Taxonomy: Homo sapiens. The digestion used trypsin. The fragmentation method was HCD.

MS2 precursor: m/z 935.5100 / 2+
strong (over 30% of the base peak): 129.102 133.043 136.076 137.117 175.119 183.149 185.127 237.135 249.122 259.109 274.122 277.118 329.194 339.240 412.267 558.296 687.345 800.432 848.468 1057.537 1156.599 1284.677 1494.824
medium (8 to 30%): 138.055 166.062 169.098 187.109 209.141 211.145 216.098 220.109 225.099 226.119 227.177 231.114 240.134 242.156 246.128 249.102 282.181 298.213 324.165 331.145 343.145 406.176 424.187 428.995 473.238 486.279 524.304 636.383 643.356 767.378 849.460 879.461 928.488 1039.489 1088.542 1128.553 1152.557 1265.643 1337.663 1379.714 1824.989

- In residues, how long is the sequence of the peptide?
  It has 17 residues.

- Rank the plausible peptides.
  Q(deam)FVPIKVEQIEAGTPGR
Probability: 0.98

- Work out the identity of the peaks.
  175.119 (y1+), 183.149 (int PI-CO), 211.145 (int PI), 249.122 (a2+), 259.109 (b2-H2O+), 277.118 (b2+), 329.194 (y3+), 339.240 (int PIK), 473.238 (b4+), 558.296 (y6+), 687.345 (y7+), 800.432 (y8+), 848.468 (b16++), 928.488 (y9+), 1057.537 (y10+), 1156.599 (y11+), 1284.677 (y12+), 1494.824 (y14+)

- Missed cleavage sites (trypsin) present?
  Uncut after K6; total 1.

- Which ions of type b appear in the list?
  b2, b4 and b16.

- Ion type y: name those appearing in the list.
  y1, y3, y6, y7, y8, y9, y10, y11, y12 and y14.